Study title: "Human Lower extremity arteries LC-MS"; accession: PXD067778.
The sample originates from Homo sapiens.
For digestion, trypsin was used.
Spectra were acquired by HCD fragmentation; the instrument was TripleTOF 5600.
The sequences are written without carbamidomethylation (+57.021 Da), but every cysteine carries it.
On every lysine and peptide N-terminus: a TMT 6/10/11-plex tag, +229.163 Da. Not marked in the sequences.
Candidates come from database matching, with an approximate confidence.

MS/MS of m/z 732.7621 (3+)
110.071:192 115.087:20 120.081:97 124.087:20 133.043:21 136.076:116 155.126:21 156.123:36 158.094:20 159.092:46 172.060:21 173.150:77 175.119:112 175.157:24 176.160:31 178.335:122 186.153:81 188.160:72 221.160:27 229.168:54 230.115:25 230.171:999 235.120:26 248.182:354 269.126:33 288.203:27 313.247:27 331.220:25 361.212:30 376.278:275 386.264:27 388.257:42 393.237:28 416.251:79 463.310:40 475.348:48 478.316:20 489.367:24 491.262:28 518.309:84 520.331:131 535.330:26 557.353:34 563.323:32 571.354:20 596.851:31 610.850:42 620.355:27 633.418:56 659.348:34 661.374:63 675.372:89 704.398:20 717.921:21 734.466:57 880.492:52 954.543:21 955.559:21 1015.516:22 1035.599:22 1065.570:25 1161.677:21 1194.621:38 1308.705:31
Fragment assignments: {"Imm-F": 120.081, "Imm-W": 159.092, "tag ion": 230.171, "y1": 376.278, "a1": 388.257, "b1": 416.251, "y2": 463.310, "b4++": 518.309, "y3": 520.331, "a2": 535.330, "b2": 563.323, "b6++": 610.850, "y4": 633.418, "b7++": 675.372, "y5": 734.466, "b4": 1035.599, "y9": 1161.677}
Best hit: WFKDGQELTLGSK 0.99
Modified residues: only the fixed ones | Chemical formula: C93[13C]12H165N20[15N]3O27 | Calculated mass: 2195.2559 Da | Backbone bonds with an ion: 10 of 12 | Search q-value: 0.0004 | Source protein: Titin (TTN, Q8WZ42) | Protein positions: 5539-5551 | Precursor neutral mass: 2195.264 Da | Order not fixed by the main ion series: K3-D4, G5-Q6